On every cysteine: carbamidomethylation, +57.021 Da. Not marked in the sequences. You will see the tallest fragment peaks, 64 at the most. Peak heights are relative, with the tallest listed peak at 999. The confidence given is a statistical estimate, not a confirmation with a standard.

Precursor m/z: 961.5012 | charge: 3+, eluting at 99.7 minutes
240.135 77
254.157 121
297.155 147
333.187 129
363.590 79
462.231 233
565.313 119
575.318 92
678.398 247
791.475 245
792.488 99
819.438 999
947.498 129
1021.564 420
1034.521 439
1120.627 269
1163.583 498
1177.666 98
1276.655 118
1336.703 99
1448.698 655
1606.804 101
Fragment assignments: y3 +SAR at 333.187 | y4 +E at 462.231 | y5 +L at 575.318 | y7 +PF at 819.438 | y8 +Q at 947.498 | y9 +S at 1034.521 | y10 +E at 1163.583 | y11 +I at 1276.655 | y13 +GD at 1448.698 | b2 +PR at 254.157 | b5 +PDV at 565.313 | b6 +I at 678.398 | b7 +I at 791.475 | b9 +TE at 1021.564 | b10 +V at 1120.627 | b11 +G at 1177.666
Candidate sequences:
- PRPDVIITEVGGTVGDIESQPFLESAR | very high
Calculated mass: 2881.4822 Da
Matched intensity: 89%
Bonds covered: 16 of 26
Neutral mass: 2881.482 Da
Peptide ends: one end was not made by the enzyme

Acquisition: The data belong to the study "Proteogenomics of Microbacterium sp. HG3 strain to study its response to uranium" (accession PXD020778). Taxon: Microbacterium sp. Sample details: strain: HG3. Digestion of the proteins employed trypsin. Source instrument: Q Exactive HF.